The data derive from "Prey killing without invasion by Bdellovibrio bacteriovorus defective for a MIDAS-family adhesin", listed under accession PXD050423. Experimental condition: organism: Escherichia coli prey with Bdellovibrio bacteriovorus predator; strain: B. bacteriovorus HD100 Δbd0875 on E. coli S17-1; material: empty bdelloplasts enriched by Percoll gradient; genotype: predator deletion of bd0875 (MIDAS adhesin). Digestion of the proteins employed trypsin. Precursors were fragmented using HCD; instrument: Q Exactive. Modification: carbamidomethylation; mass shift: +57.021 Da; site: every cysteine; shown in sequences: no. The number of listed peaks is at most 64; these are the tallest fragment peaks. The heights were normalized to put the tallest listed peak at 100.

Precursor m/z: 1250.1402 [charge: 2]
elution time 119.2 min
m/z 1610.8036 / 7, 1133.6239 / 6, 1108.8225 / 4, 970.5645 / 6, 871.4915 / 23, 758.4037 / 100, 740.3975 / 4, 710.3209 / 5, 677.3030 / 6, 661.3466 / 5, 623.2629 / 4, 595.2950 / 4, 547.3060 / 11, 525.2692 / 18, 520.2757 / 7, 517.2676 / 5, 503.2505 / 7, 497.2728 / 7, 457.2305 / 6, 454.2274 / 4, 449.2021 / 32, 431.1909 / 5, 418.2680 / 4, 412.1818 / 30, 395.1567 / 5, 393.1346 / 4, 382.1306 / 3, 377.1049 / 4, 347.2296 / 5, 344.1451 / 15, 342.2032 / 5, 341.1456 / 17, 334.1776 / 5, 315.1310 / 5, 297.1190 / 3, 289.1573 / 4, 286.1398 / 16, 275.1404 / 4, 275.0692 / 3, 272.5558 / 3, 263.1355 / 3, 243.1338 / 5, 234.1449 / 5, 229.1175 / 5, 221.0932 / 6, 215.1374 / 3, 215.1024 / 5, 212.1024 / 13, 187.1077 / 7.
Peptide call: YGLDVELVTFNDYVLPNEALSK
Estimated confidence: 99%
Other contenders: -
Modifications: none
Elemental formula: C115H175N25O37
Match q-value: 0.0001
Order not fixed by the main ion series: Y1-G2, V5-E6, L7-V8, T9-D12, S21-K22
Assigned peaks: y2 = 234.1449; y3 = 347.2296; y4 = 418.2680; y5 = 547.3060; y6 = 661.3466; y7 = 758.4037; y8 = 871.4915; y9 = 970.5645; y10 = 1133.6239; y14 = 1610.8036; b2 = 221.0932; b3 = 334.1776; b4 = 449.2021; b6 = 677.3030; y7-H2O = 740.3975; b4-H2O = 431.1909; DV-CO internal = 187.1077; PN internal = 212.1024; DV internal = 215.1024; EL-CO internal = 215.1374; LD internal = 229.1175; EL internal = 243.1338; GLD internal = 286.1398; NEA-H2O internal = 297.1190; NEA internal = 315.1310; PNE internal = 341.1456; VEL internal = 342.2032; DVE internal = 344.1451; PNEA internal = 412.1818; LPNE internal = 454.2274; LDVE internal = 457.2305; PNEAL internal = 525.2692